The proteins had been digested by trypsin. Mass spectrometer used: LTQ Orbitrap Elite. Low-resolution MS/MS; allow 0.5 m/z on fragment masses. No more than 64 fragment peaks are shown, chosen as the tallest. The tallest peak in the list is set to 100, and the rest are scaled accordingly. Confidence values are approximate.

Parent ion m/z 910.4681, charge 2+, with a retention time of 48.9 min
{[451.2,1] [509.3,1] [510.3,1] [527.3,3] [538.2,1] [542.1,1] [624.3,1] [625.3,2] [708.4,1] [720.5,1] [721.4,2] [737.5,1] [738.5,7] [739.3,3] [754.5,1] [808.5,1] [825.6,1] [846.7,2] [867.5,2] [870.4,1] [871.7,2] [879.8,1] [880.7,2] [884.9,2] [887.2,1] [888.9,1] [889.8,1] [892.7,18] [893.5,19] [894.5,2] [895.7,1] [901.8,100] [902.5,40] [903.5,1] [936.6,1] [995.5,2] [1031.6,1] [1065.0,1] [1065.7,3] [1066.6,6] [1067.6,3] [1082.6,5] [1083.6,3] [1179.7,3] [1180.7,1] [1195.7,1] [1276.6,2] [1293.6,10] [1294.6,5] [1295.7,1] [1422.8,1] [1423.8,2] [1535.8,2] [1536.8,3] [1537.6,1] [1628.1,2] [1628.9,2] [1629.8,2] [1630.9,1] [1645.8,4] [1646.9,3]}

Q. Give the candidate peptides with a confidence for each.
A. QRIENIAQELSSFER (very high, 99%)

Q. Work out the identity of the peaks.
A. b4 at 527.3; y5 at 625.3; y6 at 738.5; y6 13C at 739.3; prec-H2O^2+ at 901.8; y8 at 995.5; b9-NH3 at 1065.7; y9 at 1066.6; y9 13C at 1067.6; b9 at 1082.6; b9 13C at 1083.6; y10 at 1179.7; y10 13C at 1180.7; y11 at 1293.6; y11 13C at 1294.6; b14 at 1645.8; b14 13C at 1646.9

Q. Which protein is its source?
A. Uncharacterized protein (Tb11.47.0024, Q387C7), residues 543 to 557.

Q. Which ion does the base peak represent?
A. The ion observed at m/z 901.8 is prec-H2O^2+. It represents the whole peptide after loss of water.

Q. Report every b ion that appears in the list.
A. b4, b9 and b14.

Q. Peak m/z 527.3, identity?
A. m/z 527.3 = b4; the first 4 residues (QRIE), charge 1+.